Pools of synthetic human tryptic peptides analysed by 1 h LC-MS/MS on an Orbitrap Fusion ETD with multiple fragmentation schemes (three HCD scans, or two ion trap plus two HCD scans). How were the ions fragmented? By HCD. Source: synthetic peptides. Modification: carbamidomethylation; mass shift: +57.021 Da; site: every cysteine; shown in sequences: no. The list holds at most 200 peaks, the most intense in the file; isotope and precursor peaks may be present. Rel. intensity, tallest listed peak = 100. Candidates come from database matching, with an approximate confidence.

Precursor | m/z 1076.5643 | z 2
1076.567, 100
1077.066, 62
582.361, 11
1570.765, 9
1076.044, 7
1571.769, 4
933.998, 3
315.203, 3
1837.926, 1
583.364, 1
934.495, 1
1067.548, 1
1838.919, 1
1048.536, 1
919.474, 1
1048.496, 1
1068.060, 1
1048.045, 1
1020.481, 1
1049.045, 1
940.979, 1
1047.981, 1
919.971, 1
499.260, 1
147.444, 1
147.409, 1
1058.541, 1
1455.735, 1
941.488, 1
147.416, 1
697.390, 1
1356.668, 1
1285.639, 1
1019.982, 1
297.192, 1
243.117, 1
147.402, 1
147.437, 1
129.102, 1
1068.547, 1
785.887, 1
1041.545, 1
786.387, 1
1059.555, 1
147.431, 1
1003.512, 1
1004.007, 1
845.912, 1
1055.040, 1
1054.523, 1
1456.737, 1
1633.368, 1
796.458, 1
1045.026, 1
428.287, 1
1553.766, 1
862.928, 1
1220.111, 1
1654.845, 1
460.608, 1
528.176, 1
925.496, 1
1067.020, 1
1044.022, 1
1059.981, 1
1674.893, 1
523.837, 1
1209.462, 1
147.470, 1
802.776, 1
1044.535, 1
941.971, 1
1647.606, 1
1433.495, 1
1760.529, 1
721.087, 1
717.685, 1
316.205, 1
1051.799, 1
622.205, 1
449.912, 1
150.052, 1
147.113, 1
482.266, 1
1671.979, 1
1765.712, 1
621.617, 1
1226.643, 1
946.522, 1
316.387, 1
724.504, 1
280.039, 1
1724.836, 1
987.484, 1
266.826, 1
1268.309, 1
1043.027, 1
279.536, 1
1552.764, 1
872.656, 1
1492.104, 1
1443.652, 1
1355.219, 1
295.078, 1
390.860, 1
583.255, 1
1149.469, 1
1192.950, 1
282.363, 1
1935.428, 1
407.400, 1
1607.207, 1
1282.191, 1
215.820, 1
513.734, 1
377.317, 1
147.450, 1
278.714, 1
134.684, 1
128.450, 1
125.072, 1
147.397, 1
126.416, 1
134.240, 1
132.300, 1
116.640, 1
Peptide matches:
- GLDGRPGQFLWEVDPGLPAK | confident, 99%
Chemical formula: C99H150N26O28
Monoisotopic mass: 2151.1113 Da
Neutral mass: 2151.114 Da
Explained peaks:
129.102: y1-H2O
147.113: y1
297.192: y3-H2O
315.203: y3
316.205: y3 isotope
428.287: y4
499.260: b5
582.361: y6
583.364: y6 isotope
697.390: y7
785.887: b14^2+
786.387: b14^2+ isotope
796.458: y8
862.928: b16^2+
919.474: b17^2+
919.971: b17^2+ isotope
925.496: y9
933.998: y17^2+
934.495: y17^2+ isotope
1003.512: b19^2+
1004.007: b19^2+ isotope
1041.545: b10
1048.045: y19^2+
1067.548: prec-H2O^2+
1076.567: prec^2+
1077.066: prec^2+ isotope
1356.668: b12
1455.735: b13
1456.737: b13 isotope
1552.764: b14-H2O
1553.766: b14-H2O isotope
1570.765: b14
1571.769: b14 isotope
1724.836: b16
1837.926: b17
1838.919: b17 isotope